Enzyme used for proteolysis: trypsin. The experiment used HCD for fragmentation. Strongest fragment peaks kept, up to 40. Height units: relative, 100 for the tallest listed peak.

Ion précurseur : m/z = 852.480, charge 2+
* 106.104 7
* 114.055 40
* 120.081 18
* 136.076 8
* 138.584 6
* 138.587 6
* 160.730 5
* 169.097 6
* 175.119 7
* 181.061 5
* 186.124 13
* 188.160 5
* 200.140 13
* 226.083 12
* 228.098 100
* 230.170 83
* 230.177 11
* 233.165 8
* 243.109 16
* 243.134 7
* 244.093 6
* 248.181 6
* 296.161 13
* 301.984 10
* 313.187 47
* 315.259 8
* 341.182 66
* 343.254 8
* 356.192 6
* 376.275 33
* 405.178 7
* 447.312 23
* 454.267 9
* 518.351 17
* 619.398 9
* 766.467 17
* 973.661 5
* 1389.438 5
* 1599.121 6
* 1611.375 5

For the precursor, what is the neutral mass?
It is 1702.945 Da, since (m/z − 1.00728) × 2 gives that value.

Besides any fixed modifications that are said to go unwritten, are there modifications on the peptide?
Yes. Mods: acetylation on the N-terminus and a TMT 6/10/11-plex tag on K13.

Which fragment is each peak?
m/z 376.275: y1
m/z 447.312: y2
m/z 518.351: y3
m/z 619.398: y4
m/z 766.467: y5
m/z 114.055: b1
m/z 228.098: b2
m/z 341.182: b3
m/z 454.267: b4
m/z 313.187: a3
m/z 226.083: internal-EN-18
m/z 243.109: internal-NQ
m/z 243.134: internal-LE
m/z 244.093: internal-EN
m/z 356.192: internal-NQL
m/z 120.081: F immonium
m/z 230.170: tag ion

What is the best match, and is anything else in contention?
1) (ac)-ANILENQLFTAAK(tmt), high